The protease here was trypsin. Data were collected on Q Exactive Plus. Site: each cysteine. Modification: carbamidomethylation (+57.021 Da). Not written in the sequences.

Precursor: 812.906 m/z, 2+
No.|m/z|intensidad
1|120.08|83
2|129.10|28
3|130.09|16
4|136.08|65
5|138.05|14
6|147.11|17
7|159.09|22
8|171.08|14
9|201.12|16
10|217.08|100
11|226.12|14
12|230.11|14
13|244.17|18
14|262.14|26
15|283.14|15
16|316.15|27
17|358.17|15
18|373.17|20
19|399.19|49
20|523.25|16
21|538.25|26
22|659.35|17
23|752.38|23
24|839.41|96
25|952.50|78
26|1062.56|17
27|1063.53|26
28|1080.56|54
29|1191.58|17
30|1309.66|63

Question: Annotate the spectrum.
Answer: 147.11 [y1]; 262.14 [y2]; 538.25 [y4]; 752.38 [y6]; 839.41 [y7]; 952.50 [y8]; 1080.56 [y9]; 1309.66 [y11]; 217.08 [b2]; 316.15 [b3]; 129.10 [y1-H2O]; 130.09 [y1-NH3]; 373.17 [y3-H2O]; 1062.56 [y9-H2O]; 1063.53 [y9-NH3]; 1191.58 [y10-NH3]; 399.19 [b4-H2O]; 201.12 [int VT]; 230.11 [int TQ]; 358.17 [int TQQ]; 120.08 [imm. F]

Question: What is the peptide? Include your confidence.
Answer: {"TDVTQQLSTLFQ(+0.98)DK": 0.98}

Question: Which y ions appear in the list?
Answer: y1, y2, y4, y6, y7, y8, y9 and y11.

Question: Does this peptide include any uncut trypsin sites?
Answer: None.

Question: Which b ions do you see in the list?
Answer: b2 and b3.